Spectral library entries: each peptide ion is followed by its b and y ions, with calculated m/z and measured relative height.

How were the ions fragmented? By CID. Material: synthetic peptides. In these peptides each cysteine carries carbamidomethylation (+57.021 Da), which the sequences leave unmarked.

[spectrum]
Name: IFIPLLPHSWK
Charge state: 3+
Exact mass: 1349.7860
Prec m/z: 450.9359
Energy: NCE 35
m/z	rel. int.	Ion
147.11	0.001	y1
261.16	0.270	b2
279.15	0.001	y4++
327.67	0.023	y5++
333.19	0.001	y2
374.24	0.095	b3
384.21	0.004	y6++
420.22	0.003	y3
440.76	0.006	y7++
471.30	0.002	b4
489.28	0.848	y8++
545.82	1.000	y9++
557.28	0.002	y4
584.38	0.014	b5
602.85	0.001	b10++
619.36	0.146	y10++
654.34	0.034	y5
697.46	0.005	b6
767.42	0.012	y6
880.50	0.003	y7
977.56	0.009	y8

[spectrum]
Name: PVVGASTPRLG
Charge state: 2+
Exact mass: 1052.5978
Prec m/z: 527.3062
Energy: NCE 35
m/z	rel. int.	Ion
189.12	0.002	y2
197.13	0.403	b2
272.17	0.001	y5++
296.20	0.218	b3
345.22	0.012	y3
351.20	0.006	y7++
353.22	0.076	b4
379.71	0.012	y8++
424.26	0.229	b5
429.25	0.091	y9++
433.25	0.053	b9++
442.28	0.292	y4
478.78	0.014	y10++
489.79	0.099	b10++
511.29	0.104	b6
543.32	0.189	y5
612.34	0.057	b7
630.36	0.501	y6
701.39	0.179	y7
709.39	0.002	b8
758.42	0.726	y8
857.48	1.000	y9
865.49	0.004	b9
956.55	0.032	y10
978.57	0.001	b10

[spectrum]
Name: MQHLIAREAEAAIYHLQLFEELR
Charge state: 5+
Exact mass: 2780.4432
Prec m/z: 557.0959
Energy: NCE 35
m/z	rel. int.	Ion
175.12	0.023	y1
199.09	0.005	b3++
209.13	0.003	y3++
255.63	0.004	b4++
260.11	0.010	b2
273.65	0.011	y4++
284.16	0.003	b7+++
288.20	0.108	y2
312.17	0.006	b5++
327.18	0.002	b8+++
347.18	0.059	y5++
347.69	0.059	b6++
393.87	0.023	b10+++
395.55	0.002	y9+++
397.17	0.023	b3
403.72	0.012	y6++
417.25	0.246	y3
417.55	0.246	b11+++
425.74	0.002	b7++
441.23	0.015	b12+++
449.91	0.001	y10+++
478.92	0.007	b13+++
487.60	0.057	y11+++
510.25	0.016	b4
524.30	0.024	y8++
525.78	0.036	b9++
533.28	0.007	b14+++
534.96	0.031	y13+++
546.29	0.533	y4
578.96	0.036	b15+++
590.30	0.107	b10++
592.82	0.022	y9++
616.66	0.033	b16+++
623.33	0.003	b5
625.82	0.256	b11++
644.67	0.005	y16+++
659.34	1.000	b17+++
661.34	0.247	b12++
674.36	0.185	y10++
693.36	0.132	y5
694.37	0.054	b6
697.04	0.625	b18+++
717.88	0.052	b13++
720.38	0.123	y18+++
730.90	0.199	y11++
746.06	0.028	b19+++
758.07	0.030	y19+++
766.42	0.067	y12++
795.77	0.012	y20+++
799.41	0.015	b14++
801.94	0.024	y13++
806.44	0.021	y6
832.09	0.006	b21+++
841.46	0.003	y21+++
850.47	0.004	b7
866.46	0.001	y14++
867.94	0.021	b15++
869.78	0.002	b22+++
924.48	0.020	b16++
934.50	0.013	y7
966.50	0.003	y16++
979.51	0.004	b8
988.51	0.308	b17++
1045.05	0.146	b18++
1047.58	0.008	y8
1080.07	0.001	y18++
1118.59	0.008	b19++
1179.59	0.001	b10
1250.63	0.002	b11
1321.67	0.001	b12

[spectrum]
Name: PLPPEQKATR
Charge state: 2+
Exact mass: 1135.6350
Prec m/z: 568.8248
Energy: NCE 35
m/z	rel. int.	Ion
175.12	0.005	y1
211.14	0.016	b2
276.17	0.005	y2
302.18	0.001	y5++
308.20	0.003	b3
347.20	0.003	y3
366.70	0.002	y6++
395.73	0.002	b7++
405.25	0.001	b4
415.23	0.008	y7++
463.76	1.000	y8++
475.30	0.007	y4
481.77	0.002	b9++
520.30	0.017	y9++
534.29	0.005	b5
603.36	0.006	y5
662.35	0.001	b6
732.40	0.002	y6
790.45	0.002	b7
829.45	0.024	y7
861.48	0.005	b8
926.51	0.089	y8
962.53	0.006	b9
1039.59	0.001	y9

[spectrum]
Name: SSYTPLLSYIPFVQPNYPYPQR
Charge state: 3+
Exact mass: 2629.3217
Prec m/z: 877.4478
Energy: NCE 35
m/z	rel. int.	Ion
282.15	0.008	y4++
303.18	0.012	y2
330.68	0.036	y5++
338.13	0.035	b3
400.23	0.086	y3
439.18	0.080	b4
469.23	0.049	y7++
517.76	0.088	y8++
536.24	0.041	b5
563.29	0.088	y4
581.79	0.127	y9++
631.32	0.135	y10++
649.32	0.115	b6
660.35	0.232	y5
704.85	0.075	y11++
753.38	1.000	y12++
762.40	0.355	b7
809.92	0.253	y13++
823.41	0.194	y6
849.44	0.883	b8
891.45	0.078	y14++
934.97	0.373	y15++
937.45	0.033	y7
1012.50	0.138	b9
1034.51	0.356	y8
1048.05	0.059	y17++
1096.58	0.329	y18++
1125.58	0.391	b10
1147.10	0.074	y19++
1162.56	0.162	y9
1222.64	0.072	b11
1228.64	0.139	y20++
1261.63	0.066	y10
1272.15	0.004	y21++
1369.70	0.077	b12
1408.70	0.017	y11
1468.77	0.059	b13
1505.75	0.048	y12
1596.83	0.050	b14
1618.84	0.003	y13

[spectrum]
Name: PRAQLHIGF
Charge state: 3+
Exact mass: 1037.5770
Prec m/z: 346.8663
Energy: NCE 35
m/z	rel. int.	Ion
127.58	0.006	b2++
163.10	0.002	b3++
166.09	0.267	y1
223.11	0.174	y2
227.13	0.020	b4++
237.13	0.004	y4++
254.16	0.028	b2
283.67	0.005	b5++
325.20	0.005	b3
336.19	0.058	y3
352.20	0.240	b6++
357.70	0.002	y6++
393.22	0.014	y7++
408.75	0.218	b7++
437.26	1.000	b8++
453.26	0.021	b4
471.27	0.050	y8++
473.25	0.012	y4
566.34	0.058	b5
586.33	0.024	y5
703.40	0.031	b6
714.39	0.001	y6
785.43	0.002	y7

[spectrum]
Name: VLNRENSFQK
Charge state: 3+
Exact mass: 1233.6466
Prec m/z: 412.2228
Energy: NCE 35
m/z	rel. int.	Ion
138.09	0.001	y2++
147.11	0.017	y1
211.62	0.004	y3++
213.16	0.308	b2
242.16	0.018	b4++
255.14	0.011	y4++
275.17	0.007	y2
306.68	0.031	b5++
312.16	0.011	y5++
327.20	0.011	b3
363.70	0.053	b6++
376.68	0.020	y6++
407.21	0.001	b7++
422.24	0.052	y3
454.73	0.054	y7++
480.75	0.012	b8++
544.78	0.037	b9++
568.30	1.000	y9++
612.35	0.013	b5
623.31	0.036	y5
726.39	0.009	b6
752.36	0.010	y6
813.42	0.004	b7
960.49	0.005	b8

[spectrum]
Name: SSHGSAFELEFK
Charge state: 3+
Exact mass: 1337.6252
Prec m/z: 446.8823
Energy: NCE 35
m/z	rel. int.	Ion
147.11	0.050	y1
175.07	0.027	b2
185.08	0.013	b4++
212.12	0.003	y3++
264.11	0.024	b6++
268.66	0.172	y4++
294.18	0.350	y2
312.13	0.023	b3
333.18	0.095	y5++
337.65	0.309	b7++
369.15	0.035	b4
402.17	0.709	b8++
406.71	0.689	y6++
423.22	0.364	y3
442.23	0.010	y7++
456.18	0.026	b5
458.71	0.194	b9++
485.75	0.003	y8++
514.26	0.106	y9++
523.23	0.158	b10++
527.22	0.389	b6
536.31	1.000	y4
582.79	0.025	y10++
596.77	0.039	b11++
626.30	0.009	y11++
665.35	0.972	y5
674.29	0.266	b7
803.33	0.170	b8
812.42	0.063	y6
883.46	0.003	y7
916.42	0.010	b9
1027.51	0.001	y9
1045.46	0.004	b10

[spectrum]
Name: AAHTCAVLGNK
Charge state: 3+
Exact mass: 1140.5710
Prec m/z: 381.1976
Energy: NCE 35
m/z	rel. int.	Ion
131.08	0.001	y2++
143.08	0.007	b2
147.11	0.005	y1
191.10	0.001	b4++
216.13	0.143	y4++
261.16	0.036	y2
265.67	0.077	y5++
271.11	0.019	b5++
280.14	0.004	b3
301.19	0.016	y6++
306.63	0.269	b6++
318.18	0.497	y3
356.17	0.716	b7++
412.71	0.484	b8++
431.26	1.000	y4
441.22	0.009	b9++
498.24	0.006	b10++
500.26	0.010	y9++
530.33	0.147	y5
535.77	0.009	y10++
541.22	0.028	b5
601.37	0.011	y6
612.26	0.231	b6
711.32	0.153	b7
761.40	0.001	y7
824.41	0.001	b8
881.43	0.001	b9

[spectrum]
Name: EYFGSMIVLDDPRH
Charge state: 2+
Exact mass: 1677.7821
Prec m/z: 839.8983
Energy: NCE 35
m/z	rel. int.	Ion
293.11	0.018	b2
312.18	0.010	y2
409.23	1.000	y3
426.22	0.004	y7++
440.18	0.009	b3
497.20	0.014	b4
524.26	0.150	y4
548.28	0.088	y9++
584.24	0.017	b5
591.80	0.017	y10++
620.31	0.058	y11++
639.28	0.216	y5
693.85	0.222	y12++
715.28	0.080	b6
752.37	0.509	y6
762.36	0.025	b13++
775.38	0.075	y13++
828.36	0.111	b7
851.44	0.401	y7
927.43	0.176	b8
964.52	0.259	y8
1040.51	0.119	b9
1095.56	0.124	y9
1155.54	0.168	b10
1182.59	0.058	y10
1239.61	0.107	y11
1270.57	0.186	b11
1367.62	0.004	b12
1386.68	0.028	y12
1523.72	0.097	b13

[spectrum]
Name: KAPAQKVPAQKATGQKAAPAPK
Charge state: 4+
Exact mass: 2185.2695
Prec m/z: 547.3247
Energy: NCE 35
m/z	rel. int.	Ion
200.14	0.033	b2
206.63	0.002	y4++
208.80	0.003	b6+++
228.15	0.006	y7+++
242.15	0.002	y5++
244.17	0.041	y2
248.65	0.003	b5++
297.19	0.020	b3
312.70	0.005	b6++
315.20	0.005	y3
340.54	0.007	b10+++
341.72	0.005	y7++
347.20	0.002	y11+++
362.23	0.110	b7++
368.23	0.010	b4
383.24	0.003	b11+++
389.90	0.005	y12+++
410.76	0.011	b8++
412.26	0.038	y4
432.59	0.009	y13+++
434.26	0.012	y9++
440.60	0.012	b13+++
446.27	0.011	b9++
456.26	0.014	y14+++
459.61	0.009	b14+++
483.29	0.042	y5
484.78	0.018	y10++
488.62	0.453	y15+++
496.29	0.058	b5
502.29	0.030	b15+++
510.30	0.021	b10++
520.30	0.064	y11++
554.33	0.055	y6
564.34	0.022	y17+++
568.67	0.023	b17+++
574.35	0.019	b11++
584.35	0.041	y12++
592.35	0.027	b18+++
607.02	0.067	y18+++
624.38	0.089	b6
624.70	0.089	b19+++
648.38	0.167	y13++
648.38	0.167	b20+++
660.39	0.012	b13++
680.73	0.088	b21+++
682.42	0.042	y7
683.89	0.040	y14++
723.45	0.094	b7
732.42	1.000	y15++
752.93	0.045	b15++
781.95	0.093	y16++
810.48	0.003	y8
816.98	0.008	b16++
820.50	0.005	b8
846.00	0.039	y17++
852.50	0.002	b17++
867.50	0.013	y9
888.02	0.004	b18++
891.54	0.004	b9
910.03	0.023	y18++
936.54	0.003	b19++
945.55	0.011	y19++
968.55	0.014	y10
1019.60	0.002	b10
1020.59	0.001	b21++
1039.59	0.011	y11
1167.68	0.002	y12
1319.78	0.001	b13

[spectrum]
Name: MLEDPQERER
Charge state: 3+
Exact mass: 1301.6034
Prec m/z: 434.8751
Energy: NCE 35
m/z	rel. int.	Ion
175.12	0.007	y1
230.63	0.003	y3++
245.13	0.089	b2
295.16	0.001	y4++
304.16	0.002	y2
359.19	0.005	y5++
374.17	0.014	b3
407.71	0.278	y6++
460.26	0.002	y3
465.23	0.084	y7++
489.20	0.067	b4
500.23	0.001	b8++
529.75	1.000	y8++
564.75	0.004	b9++
586.25	0.524	b5
586.29	0.524	y9++
589.31	0.001	y4
714.31	0.001	b6
717.36	0.001	y5